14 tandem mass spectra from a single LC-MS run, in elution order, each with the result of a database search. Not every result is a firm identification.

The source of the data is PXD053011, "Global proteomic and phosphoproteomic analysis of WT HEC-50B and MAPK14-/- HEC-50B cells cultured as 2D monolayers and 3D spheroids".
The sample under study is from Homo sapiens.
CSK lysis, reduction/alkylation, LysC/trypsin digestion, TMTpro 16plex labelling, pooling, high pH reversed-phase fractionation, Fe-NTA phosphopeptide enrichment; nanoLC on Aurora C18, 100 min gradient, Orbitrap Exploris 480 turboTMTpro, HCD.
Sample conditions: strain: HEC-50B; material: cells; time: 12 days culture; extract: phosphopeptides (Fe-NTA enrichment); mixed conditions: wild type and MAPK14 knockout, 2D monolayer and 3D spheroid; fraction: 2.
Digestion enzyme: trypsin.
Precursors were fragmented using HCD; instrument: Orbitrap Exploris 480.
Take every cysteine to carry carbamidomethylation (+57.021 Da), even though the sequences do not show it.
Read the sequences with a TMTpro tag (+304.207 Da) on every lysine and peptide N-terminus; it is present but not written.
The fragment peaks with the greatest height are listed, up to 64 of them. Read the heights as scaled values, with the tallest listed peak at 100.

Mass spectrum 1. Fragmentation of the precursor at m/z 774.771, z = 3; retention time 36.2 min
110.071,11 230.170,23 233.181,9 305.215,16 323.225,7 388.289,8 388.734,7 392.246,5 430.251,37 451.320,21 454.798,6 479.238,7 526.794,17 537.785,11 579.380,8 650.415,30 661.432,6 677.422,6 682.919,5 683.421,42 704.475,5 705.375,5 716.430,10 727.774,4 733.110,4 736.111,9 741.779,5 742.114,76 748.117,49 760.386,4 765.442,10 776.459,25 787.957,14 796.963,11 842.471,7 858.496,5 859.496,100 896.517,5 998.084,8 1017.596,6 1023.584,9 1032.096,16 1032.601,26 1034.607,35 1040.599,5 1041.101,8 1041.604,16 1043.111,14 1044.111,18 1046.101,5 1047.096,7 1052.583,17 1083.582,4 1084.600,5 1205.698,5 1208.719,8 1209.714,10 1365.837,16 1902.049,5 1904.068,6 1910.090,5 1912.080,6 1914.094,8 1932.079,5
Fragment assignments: y1 +K (451.320), y2 +Q (579.380), y3 +A (650.415), y4 +N(deam) (765.442), y7 +PAK (1365.837), y7^2+ (683.421), b1 +S (392.246), b3 +IR (661.432), b4 +D (776.459), b4^2+ (388.734), b5^2+ +T(ph) (479.238), b5-98 (859.496), b5-98^2+ (430.251), b9-98^2+ (787.957), parent-98^3+ (742.114), internal PAKN(deam) (716.430), cleaved tag (305.215)
Call: SIRDT(ph)PAKN(deam)AQK
Certainty: probable
Alternative assignments: -
Elemental formula: C79[13C]21H172N21[15N]6O32P
Stretches of unproven order: I2-R3, P6-K8

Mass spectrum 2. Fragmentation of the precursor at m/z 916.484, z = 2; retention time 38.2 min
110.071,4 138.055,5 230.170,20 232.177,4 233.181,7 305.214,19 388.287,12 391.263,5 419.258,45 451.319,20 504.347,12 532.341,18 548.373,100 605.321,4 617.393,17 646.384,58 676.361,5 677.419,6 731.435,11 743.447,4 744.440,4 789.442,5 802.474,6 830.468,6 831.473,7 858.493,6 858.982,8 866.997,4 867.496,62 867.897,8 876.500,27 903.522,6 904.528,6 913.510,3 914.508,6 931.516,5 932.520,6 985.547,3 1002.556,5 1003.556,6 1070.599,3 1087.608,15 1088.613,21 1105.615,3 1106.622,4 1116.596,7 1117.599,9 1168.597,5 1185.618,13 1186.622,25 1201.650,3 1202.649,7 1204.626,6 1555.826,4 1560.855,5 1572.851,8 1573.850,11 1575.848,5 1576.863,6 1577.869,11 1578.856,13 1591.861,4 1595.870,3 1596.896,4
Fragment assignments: y1 +K (451.319), y2 +P (548.373), b1 +N (419.258), b2 +I (532.341), b3 +N (646.384), b5 +PS (830.468), b6 +T (931.516), b7 +A (1002.556), b8 +N (1116.596), y3-98 (617.393), y4-98 (731.435), y5-98 (802.474), y6-98 (903.522), y8-98 (1087.608), y9-98 (1201.650), b6-18 (913.510), b9-98 (1185.618), a1 (391.263), a2 (504.347), parent-98^2+ (866.997), cleaved tag (305.214), b5 iso1 (831.473), parent-98^2+ iso1 (867.496), y6-98 iso1 (904.528), b6-18 iso1 (914.508), b6 iso1 (932.520), b7 iso1 (1003.556), y8-98 iso1 (1088.613), b8 iso1 (1117.599), b9-98 iso1 (1186.622), y9-98 iso1 (1202.649)
Call: NINPSTANS(ph)PK at M+1
Certainty: secure
Alternative assignments: -
Elemental formula: C63[13C]14H130N17[15N]4O27P
Stretches of unproven order: P4-S5

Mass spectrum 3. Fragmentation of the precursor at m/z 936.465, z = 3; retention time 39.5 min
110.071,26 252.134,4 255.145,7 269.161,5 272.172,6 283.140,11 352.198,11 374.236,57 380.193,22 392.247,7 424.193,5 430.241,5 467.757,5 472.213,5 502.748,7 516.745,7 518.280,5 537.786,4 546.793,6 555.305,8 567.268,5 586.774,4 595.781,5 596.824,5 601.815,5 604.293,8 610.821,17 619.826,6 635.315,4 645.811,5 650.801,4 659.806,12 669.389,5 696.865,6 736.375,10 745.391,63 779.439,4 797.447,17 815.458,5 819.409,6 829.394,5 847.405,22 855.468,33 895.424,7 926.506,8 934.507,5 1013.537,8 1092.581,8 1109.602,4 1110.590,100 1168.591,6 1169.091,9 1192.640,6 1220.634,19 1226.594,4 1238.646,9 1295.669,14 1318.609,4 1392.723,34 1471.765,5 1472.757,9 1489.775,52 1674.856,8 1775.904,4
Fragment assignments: y2 +PR (272.172), y4 +SA (430.241), y8 (855.468), y9 +A (926.506), y10 +S (1013.537), y11 +P (1110.590), y12 +Q (1238.646), y12^2+ (619.826), y13 +G (1295.669), y14 +P (1392.723), y14^2+ (696.865), y15 +P (1489.775), y15^2+ (745.391), y17 +GQ (1674.856), y18 +T (1775.904), y23^2+ (1168.591), b1 +S(ph) (472.213), b5 (895.424), b6^2+ +H (516.745), b7^2+ +T (567.268), b8^2+ +G (595.781), b9 +Q (1318.609), b9^2+ (659.806), y2-17 (255.145), y15-17 (1472.757), b4-98 (669.389), b5-98 (797.447), b6-98 (934.507), b6-98^2+ (467.757), b7-98^2+ (518.280), b8-98 (1092.581), b8-98^2+ (546.793), b8-18^2+ (586.774), b9-98 (1220.634), b9-98^2+ (610.821), b9-18^2+ (650.801), b12-98 (1471.765), internal PPG (252.134), internal GQP (283.140), internal GQPP (380.193), internal QHTG (424.193), H immonium (110.071), y23^2+ iso1 (1169.091)
Call: S(ph)PPTQHTGQPPGQPSAPSQLSAPR
Certainty: secure
Alternative assignments: -
Elemental formula: C111[13C]7H189N34[15N]2O41P
Stretches of unproven order: P2-Q5, P17-L20, S21-A22, P23-R24

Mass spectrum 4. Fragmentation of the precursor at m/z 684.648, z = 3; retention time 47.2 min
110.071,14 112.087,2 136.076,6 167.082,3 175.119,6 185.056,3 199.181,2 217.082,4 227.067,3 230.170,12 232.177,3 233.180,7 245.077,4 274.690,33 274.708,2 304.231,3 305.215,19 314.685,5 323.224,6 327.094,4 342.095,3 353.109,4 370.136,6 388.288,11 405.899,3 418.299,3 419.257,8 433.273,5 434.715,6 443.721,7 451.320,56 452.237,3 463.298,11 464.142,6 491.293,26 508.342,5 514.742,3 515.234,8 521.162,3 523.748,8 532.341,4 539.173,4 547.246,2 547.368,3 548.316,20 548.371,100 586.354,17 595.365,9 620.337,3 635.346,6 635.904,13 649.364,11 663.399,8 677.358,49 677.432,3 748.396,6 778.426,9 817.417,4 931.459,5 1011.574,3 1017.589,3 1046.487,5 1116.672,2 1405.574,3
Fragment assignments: y1 +K (451.320), y2 +P (548.371), y2^2+ (274.690), y3 +D (663.399), y4 +D (778.426), b1 +W (491.293), b2 +G (548.316), b3 +E (677.358), b4 +A (748.396), b5-98 (817.417), b6-98 (931.459), b7-98 (1046.487), b10-98 (1405.574), a1 (463.298), a3 (649.364), internal DE-28 (217.082), internal DE-18 (227.067), internal DE (245.077), cleaved tag (305.215)
Call: WGEAS(ph)NDEDDPK at M+1
Certainty: secure
Alternative assignments: -
Elemental formula: C72[13C]14H130N17[15N]4O34P
Stretches of unproven order: S5-E8

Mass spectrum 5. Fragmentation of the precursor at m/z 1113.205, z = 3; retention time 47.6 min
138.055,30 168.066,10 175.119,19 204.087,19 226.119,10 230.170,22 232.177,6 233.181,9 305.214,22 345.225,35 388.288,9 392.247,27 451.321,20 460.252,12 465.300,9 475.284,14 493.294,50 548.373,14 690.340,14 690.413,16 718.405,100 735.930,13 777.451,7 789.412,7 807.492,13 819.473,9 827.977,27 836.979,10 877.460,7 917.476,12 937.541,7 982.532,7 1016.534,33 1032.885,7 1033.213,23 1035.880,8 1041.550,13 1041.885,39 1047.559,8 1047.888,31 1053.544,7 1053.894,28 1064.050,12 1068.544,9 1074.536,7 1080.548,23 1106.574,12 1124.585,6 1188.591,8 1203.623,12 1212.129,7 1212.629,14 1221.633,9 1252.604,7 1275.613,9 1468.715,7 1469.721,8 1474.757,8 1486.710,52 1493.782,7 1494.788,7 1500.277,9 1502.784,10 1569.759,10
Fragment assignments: y1 +R (175.119), y3 +AV (345.225), y4 +D (460.252), y6 +TE (690.340), y7 +V (789.412), y8 +Q (917.476), y9 +V (1016.534), y11 +GD (1188.591), y12 +S (1275.613), y14 +PN (1486.710), b1 +S (392.247), b2 +T (493.294), b4 +PQ (718.405), y14-18 (1468.715), y15-98 (1569.759), y18-98^2+ (1080.548), b2-18 (475.284), b9-98^2+ (735.930), a2 (465.300), a4 (690.413), internal PQ (226.119), cleaved tag (305.214), y14-18 iso1 (1469.721)
Call: STPQPPS(ph)GKTT(ph)PNSGDVQVTEDAVR at M+1
Certainty: probable
Alternative assignments: -
Elemental formula: C122[13C]14H226N34[15N]4O54P2
Stretches of unproven order: P3-Q4, P5-T11, P12-N13, G15-D16, T20-E21, A23-V24

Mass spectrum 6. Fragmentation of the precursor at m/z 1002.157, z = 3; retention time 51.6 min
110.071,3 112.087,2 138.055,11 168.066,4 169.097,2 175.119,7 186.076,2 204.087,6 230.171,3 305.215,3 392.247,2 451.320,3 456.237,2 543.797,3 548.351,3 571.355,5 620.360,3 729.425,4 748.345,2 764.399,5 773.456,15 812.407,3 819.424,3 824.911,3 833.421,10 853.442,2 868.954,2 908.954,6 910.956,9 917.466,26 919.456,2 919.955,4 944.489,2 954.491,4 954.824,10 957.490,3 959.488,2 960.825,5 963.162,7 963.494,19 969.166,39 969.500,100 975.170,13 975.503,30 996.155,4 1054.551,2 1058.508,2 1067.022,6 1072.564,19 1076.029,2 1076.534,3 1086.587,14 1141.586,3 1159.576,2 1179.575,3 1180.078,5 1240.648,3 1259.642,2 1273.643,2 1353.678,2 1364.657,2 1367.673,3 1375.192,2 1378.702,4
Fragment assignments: y1 +R (175.119), y5 (571.355), y7 +TT (773.456), y9 +SD (975.503), y10 +P (1072.564), b1 +S (392.247), b2 +R (548.351), b7 (1086.587), b7^2+ (543.797), b9 +YE (1378.702), b11^2+ +MR (833.421), b15^2+ (1058.508), y9-18 (957.490), y10-18 (1054.551), y11-98 (1141.586), y12-98 (1240.648), y14-98^2+ (764.399), y21-98^2+ (1179.575), b4-17 (729.425), b11-17^2+ (824.911), b13-98^2+ (917.466), b16-98^2+ (1067.022), parent-98^3+ (969.166), parent-17^3+ (996.155), R-17 immonium (112.087), cleaved tag (305.215), parent-98^3+ iso1 (969.500), y21-98^2+ iso1 (1180.078)
Call: SRPTPQDYEMRVS(ph)PSDTTPLVSR at M+1
Certainty: secure
Alternative assignments: -
Elemental formula: C118[13C]7H205N34[15N]2O45PS
Stretches of unproven order: P3-D7, Y8-E9, M10-R11, V12-S13, P19-S22

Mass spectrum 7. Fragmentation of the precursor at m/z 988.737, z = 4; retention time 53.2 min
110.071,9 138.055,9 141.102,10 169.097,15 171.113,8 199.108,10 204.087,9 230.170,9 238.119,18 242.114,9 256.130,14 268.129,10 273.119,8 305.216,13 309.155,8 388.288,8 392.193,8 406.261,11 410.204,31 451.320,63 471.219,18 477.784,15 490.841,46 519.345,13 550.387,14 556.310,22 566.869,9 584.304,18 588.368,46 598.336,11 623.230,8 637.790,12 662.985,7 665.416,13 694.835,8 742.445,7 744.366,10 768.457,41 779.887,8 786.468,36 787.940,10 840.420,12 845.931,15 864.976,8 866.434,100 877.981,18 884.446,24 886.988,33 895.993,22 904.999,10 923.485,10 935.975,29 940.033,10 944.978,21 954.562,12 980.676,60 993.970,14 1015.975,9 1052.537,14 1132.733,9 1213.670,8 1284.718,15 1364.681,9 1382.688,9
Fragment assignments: y1 +K (451.320), y3 +PK (980.676), y3^2+ (490.841), y11^2+ (993.970), y11^3+ (662.985), b1 +T (406.261), b2 +L (519.345), b5 +S(ph)PT (884.446), b7 +PA (1052.537), b11 (1382.688), y9-98^2+ (845.931), y11-98^2+ (944.978), b3-98 (588.368), b5-98 (786.468), b5-18 (866.434), b7-98 (954.562), b10-98 (1213.670), b11-98 (1284.718), b11-18 (1364.681), internal PA-28 (141.102), internal PA (169.097), internal GI (171.113), internal PT (199.108), internal PAS-18 (238.119), internal PAS (256.130), internal SQG (273.119), internal PTSQG (471.219), internal PTSQGI (584.304), cleaved tag (305.216)
Call: TLS(ph)PTPASATAPTSQGIPTS(ph)DEES(ph)TPKK
Certainty: uncertain
Alternative assignments: TLS(ph)PTPASATAPTSQGIPTSDEES(ph)T(ph)PKK (outside chance)
The doubt is over which residue is modified.

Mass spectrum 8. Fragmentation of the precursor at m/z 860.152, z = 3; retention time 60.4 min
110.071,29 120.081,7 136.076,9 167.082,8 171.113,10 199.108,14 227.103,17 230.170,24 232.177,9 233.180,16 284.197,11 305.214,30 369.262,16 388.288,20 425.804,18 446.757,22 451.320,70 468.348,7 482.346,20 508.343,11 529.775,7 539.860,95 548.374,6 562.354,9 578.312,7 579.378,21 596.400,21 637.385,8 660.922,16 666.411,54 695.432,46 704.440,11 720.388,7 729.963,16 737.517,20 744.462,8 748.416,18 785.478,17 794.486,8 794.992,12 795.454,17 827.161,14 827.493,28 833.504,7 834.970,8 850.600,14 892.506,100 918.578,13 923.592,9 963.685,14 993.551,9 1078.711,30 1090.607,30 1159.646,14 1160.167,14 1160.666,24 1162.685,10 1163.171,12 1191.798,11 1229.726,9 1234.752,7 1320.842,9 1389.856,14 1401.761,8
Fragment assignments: y1 +K (451.320), y2 +Q (579.378), y3 +S (666.411), y4 +E (795.454), y5 +P (892.506), y5^2+ (446.757), y6 +T (993.551), y7 +P (1090.607), b1 +K (737.517), b1^2+ (369.262), b2 +L (850.600), b2^2+ (425.804), b3 +I (963.685), b3^2+ (482.346), b4 +D (1078.711), b4^2+ (539.860), b5 +L (1191.798), b5^2+ (596.400), b6 +E (1320.842), b6^2+ (660.922), y2-17 (562.354), y10-98 (1401.761), b7-98 (1389.856), b7-98^2+ (695.432), b9-98^2+ (794.486), parent-98^3+ (827.161), internal PT-28 (171.113), internal PT (199.108), internal PE (227.103), cleaved tag (305.214), b9-98^2+ iso1 (794.992), parent-98^3+ iso1 (827.493)
Call: KLIDLES(ph)PTPESQK at M+1
Certainty: secure
Alternative assignments: -
Elemental formula: C93[13C]21H193N20[15N]6O37P
Stretches of unproven order: none

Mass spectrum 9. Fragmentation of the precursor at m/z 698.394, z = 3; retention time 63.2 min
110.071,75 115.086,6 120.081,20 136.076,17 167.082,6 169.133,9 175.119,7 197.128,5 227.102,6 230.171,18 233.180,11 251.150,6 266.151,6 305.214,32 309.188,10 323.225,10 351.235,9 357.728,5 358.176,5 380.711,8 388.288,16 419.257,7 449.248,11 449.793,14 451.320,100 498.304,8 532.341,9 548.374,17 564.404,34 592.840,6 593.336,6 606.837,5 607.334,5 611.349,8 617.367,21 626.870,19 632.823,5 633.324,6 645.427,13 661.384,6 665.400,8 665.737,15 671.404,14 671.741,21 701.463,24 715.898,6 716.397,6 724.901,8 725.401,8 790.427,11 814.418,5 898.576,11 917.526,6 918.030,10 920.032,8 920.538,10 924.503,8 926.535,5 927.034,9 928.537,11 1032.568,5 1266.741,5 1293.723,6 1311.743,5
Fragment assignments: y1 +K (451.320), y2 +L (564.404), y3 +H (701.463), y3^2+ (351.235), b3^2+ +SRS(ph) (358.176), b3-98 (617.367), b3-98^2+ (309.188), b9-98 (1293.723), b10-98^2+ (715.898), parent-98^3+ (665.400), internal HL (251.150), H immonium (110.071), F immonium (120.081), Y immonium (136.076), cleaved tag (305.214), parent-98^3+ iso1 (665.737), b10-98^2+ iso1 (716.397)
Call: SRS(ph)PLGFYVHLK at M+1
Certainty: outside chance
Alternative assignments: S(ph)RSPLGFYVHLK at M+1 (outside chance)
The doubt is over which residue is modified.

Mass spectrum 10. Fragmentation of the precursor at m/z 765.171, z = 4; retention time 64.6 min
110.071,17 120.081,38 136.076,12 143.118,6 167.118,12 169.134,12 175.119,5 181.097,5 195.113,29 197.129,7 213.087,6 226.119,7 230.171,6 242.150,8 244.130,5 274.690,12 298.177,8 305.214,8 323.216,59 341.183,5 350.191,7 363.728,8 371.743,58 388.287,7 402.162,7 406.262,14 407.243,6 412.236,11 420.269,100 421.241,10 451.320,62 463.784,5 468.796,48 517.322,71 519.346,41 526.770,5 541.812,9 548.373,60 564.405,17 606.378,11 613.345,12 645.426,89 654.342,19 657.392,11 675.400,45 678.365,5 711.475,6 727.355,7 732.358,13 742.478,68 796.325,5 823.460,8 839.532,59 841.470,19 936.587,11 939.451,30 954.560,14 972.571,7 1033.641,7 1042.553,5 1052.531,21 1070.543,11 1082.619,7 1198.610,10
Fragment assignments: y1 +K (451.320), y2 +P (548.373), y2^2+ (274.690), y3 +P (645.426), y3^2+ (323.216), y4 +P (742.478), y4^2+ (371.743), y5 +P (839.532), y5^2+ (420.269), y6 +P (936.587), y6^2+ (468.796), y7 +P (1033.641), y7^2+ (517.322), b1 +T (406.262), b2 +L (519.346), b3 +S (606.378), b7 (1070.543), b8 +Q (1198.610), y10-17^2+ (657.392), b4-98 (675.400), b6-18 (939.451), b7-98 (972.571), b7-18 (1052.531), a7 (1042.553), internal PP-28 (167.118), internal PV-28 (169.134), internal PP (195.113), internal PV (197.129), internal AAT-18 (226.119), internal LQ (242.150), internal AAT (244.130), internal PSL (298.177), internal AATP (341.183), internal QTDG (402.162), cleaved tag (305.214)
Call: TLSS(ph)PSLQTDGIAATPVPPPPPPK at M+1
Certainty: secure
Alternative assignments: -
Elemental formula: C123[13C]14H225N28[15N]4O43P
Stretches of unproven order: S4-L7, T9-V17

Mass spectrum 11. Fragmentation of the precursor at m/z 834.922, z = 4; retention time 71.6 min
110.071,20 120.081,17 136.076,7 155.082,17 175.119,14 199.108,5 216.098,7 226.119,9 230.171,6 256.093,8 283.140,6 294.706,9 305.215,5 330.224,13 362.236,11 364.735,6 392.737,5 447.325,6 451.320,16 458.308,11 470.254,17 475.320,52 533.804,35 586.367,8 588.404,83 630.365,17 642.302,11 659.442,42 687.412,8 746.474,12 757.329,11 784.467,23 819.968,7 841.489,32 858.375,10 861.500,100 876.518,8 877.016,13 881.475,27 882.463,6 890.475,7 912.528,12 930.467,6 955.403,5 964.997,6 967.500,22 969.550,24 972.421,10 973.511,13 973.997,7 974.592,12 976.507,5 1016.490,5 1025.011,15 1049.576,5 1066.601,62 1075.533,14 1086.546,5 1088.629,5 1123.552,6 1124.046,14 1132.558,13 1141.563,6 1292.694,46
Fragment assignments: y1 +R (175.119), y4 +GLL (458.308), y5 +Q (586.367), y6 +T (687.412), y7 +P (784.467), y7^2+ (392.737), y8 +G (841.489), y9 +A (912.528), y10 +G (969.550), y11 +P (1066.601), y11^2+ (533.804), y13 +PE (1292.694), y17^2+ (930.467), y19^2+ +GD (1016.490), b1 +G (362.236), b2 +L (475.320), b3 +L (588.404), b4 +A (659.442), b5 +S (746.474), b6 +D (861.500), b7 +L (974.592), b8 +N (1088.629), y11-17 (1049.576), y17-98^2+ (881.475), y19-98^2+ (967.500), y20-98^2+ (1025.011), y21-98^2+ (1075.533), y22-98^2+ (1132.558), b16-98^2+ (973.511), b18-98^2+ (1086.546), a2 (447.325), internal PG (155.082), internal PT (199.108), internal NT (216.098), internal PGA (226.119), internal PGAG (283.140), cleaved tag (305.215)
Call: GLLASDLNTDGDMRVT(ph)PEPGAGPTQGLLR at M+1
Certainty: secure
Alternative assignments: -
Elemental formula: C132[13C]7H233N38[15N]2O50PS
Stretches of unproven order: T9-D10, G11-D12, M13-T16, P17-E18, G26-L28

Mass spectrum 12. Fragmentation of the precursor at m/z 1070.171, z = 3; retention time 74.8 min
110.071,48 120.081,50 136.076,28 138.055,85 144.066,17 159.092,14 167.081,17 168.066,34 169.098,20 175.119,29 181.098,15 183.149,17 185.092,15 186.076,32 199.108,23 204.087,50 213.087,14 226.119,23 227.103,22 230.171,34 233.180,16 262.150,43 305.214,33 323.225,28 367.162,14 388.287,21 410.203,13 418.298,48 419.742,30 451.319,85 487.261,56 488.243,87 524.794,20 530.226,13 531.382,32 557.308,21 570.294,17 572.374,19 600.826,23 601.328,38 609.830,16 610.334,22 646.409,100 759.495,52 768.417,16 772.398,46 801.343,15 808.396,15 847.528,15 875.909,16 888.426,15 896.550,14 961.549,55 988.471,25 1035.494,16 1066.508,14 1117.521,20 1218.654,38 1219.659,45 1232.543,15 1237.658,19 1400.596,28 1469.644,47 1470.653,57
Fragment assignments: y1 +R (175.119), y2 +S (262.150), y4 +PE (488.243), y5 +L (601.328), y7 +GN (772.398), y9 +TD (988.471), y10 +E (1117.521), y11 +D (1232.543), b1 +L (418.298), b2 +L (531.382), b3 +D (646.409), b4 +L (759.495), b6 +SD (961.549), y14-18 (1469.644), y14-17 (1470.653), b9-98 (1218.654), F immonium (120.081), cleaved tag (305.214), b9-98 iso1 (1219.659)
Call: LLDLSDSTS(ph)VASFPSADETDGNLPESR at M+1
Certainty: outside chance
Alternative assignments: LLDLSDS(ph)TSVASFPSADETDGNLPESR at M+1 (outside chance); LLDLSDST(ph)SVASFPSADETDGNLPESR at M+1 (outside chance); LLDLSDSTSVASFPS(ph)ADETDGNLPESR at M+1 (outside chance)
The doubt is over which residue is modified.

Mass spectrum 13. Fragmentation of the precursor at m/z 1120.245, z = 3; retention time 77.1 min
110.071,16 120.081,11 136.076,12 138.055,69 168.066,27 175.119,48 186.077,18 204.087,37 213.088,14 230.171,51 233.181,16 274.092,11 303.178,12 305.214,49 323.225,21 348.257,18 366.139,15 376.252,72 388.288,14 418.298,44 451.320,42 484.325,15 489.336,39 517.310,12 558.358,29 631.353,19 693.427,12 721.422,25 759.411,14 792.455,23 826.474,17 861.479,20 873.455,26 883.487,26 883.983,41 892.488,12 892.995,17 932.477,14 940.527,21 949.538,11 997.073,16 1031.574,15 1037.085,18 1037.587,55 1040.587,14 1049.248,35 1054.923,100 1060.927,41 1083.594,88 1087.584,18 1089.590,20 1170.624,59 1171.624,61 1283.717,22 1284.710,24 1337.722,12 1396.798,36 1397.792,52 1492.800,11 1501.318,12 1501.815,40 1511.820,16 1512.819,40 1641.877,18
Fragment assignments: y1 +R (175.119), y2 +Q (303.178), y4 +TL (517.310), y5 +N (631.353), y6 +Q (759.411), y7 +N (873.455), y9 +PI (1083.594), y10 +S (1170.624), y11 +L (1283.717), y12 +L (1396.798), y13 +D (1511.820), y15^2+ +KE (1037.085), b1 +A (376.252), b2 +L (489.336), b3-98 (558.358), b4-98 (721.422), b5-98 (792.455), b11-98^2+ (932.477), a1 (348.257), Y immonium (136.076), cleaved tag (305.214), y15^2+ iso1 (1037.587), y10 iso1 (1171.624), y11 iso1 (1284.710), y12 iso1 (1397.792), y13 iso1 (1512.819)
Call: ALS(ph)YAS(ph)LDKEDLLSPINQNTLQR at M+1
Certainty: secure
Alternative assignments: -
Elemental formula: C128[13C]14H237N33[15N]4O51P2
Stretches of unproven order: S3-D8, K9-E10, P15-I16, T20-L21

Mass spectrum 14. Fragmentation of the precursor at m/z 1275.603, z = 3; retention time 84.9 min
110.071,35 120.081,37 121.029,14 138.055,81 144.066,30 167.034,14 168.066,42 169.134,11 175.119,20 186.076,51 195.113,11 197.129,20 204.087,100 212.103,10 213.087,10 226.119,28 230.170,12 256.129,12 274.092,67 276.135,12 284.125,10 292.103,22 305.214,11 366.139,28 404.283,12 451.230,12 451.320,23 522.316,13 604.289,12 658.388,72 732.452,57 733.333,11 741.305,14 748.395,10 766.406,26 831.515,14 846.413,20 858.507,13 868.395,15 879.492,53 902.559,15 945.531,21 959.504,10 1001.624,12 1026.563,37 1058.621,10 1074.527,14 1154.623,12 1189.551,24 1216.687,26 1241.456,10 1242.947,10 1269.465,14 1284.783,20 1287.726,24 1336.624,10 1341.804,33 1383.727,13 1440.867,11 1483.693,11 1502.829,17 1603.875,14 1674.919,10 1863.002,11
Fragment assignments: y1 +R (175.119), y6 (658.388), y8 +SI (858.507), y9 +S (945.531), y10 +L (1058.621), y12 +GT (1216.687), y13 +A (1287.726), y15 +SQ (1502.829), y16 +T (1603.875), y17 +A (1674.919), y19 +ST (1863.002), b3-98 (604.289), b4-98 (733.333), b5-98 (846.413), b6-98 (959.504), b7-98 (1074.527), b8-98 (1189.551), b9-98 (1336.624), b10-98 (1483.693), b12-98^2+ (868.395), H immonium (110.071), F immonium (120.081), cleaved tag (305.214)
Call: S(ph)DDELLDDFFHDQSTATSQAGTLSSIPTALTR at M+1
Certainty: secure
Alternative assignments: -
Elemental formula: C154[13C]7H253N40[15N]2O63P
Stretches of unproven order: S1-Q13, S14-T15, S18-Q19, G21-T22, S25-I26, P27-T31